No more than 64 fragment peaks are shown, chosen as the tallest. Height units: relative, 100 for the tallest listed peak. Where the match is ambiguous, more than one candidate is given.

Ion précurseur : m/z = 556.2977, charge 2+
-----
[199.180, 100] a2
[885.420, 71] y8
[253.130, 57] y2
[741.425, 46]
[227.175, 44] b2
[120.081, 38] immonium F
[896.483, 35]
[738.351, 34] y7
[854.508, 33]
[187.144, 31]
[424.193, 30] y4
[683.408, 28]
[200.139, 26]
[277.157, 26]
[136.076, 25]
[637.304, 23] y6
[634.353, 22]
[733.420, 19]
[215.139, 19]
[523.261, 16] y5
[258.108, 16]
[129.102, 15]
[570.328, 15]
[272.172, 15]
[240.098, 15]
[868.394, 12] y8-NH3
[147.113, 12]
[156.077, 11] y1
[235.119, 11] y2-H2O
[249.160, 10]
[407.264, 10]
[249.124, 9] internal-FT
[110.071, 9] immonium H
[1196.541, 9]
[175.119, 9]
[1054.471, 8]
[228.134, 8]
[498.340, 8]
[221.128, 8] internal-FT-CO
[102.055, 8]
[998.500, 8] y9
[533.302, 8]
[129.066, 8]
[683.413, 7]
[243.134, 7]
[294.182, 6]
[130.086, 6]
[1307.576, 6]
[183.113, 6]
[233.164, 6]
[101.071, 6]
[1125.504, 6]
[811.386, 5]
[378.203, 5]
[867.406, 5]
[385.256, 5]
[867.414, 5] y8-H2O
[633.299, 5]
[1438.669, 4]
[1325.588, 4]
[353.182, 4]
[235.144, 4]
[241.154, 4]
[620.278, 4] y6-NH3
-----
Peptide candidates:
1. IIFTNVGNPH, probability 0.99
Modifications: none; Formula: C51H78N14O14; Calculated monoisotopic mass: 1110.5822 Da; Mass error: -1.2 ppm; Bonds covered: 8 of 9; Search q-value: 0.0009; Observed mass: 1110.581 Da; Cleavage: one end was not made by the enzyme; Order taken from the database: G7-N8

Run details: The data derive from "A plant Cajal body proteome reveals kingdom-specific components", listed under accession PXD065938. Organism(s): Nicotiana benthamiana. Recorded for this sample: material: leaf nuclear fractions and isolated Cajal bodies; extract: fluorescence-activated sorted nuclei and particles, crosslink reversed; method: label-free, Orbitrap Exploris 480, top20 HCD; pooled peak list. Protease: trypsin. Fragment m/z values are singly charged equivalents where a charge could be assigned, and as recorded otherwise.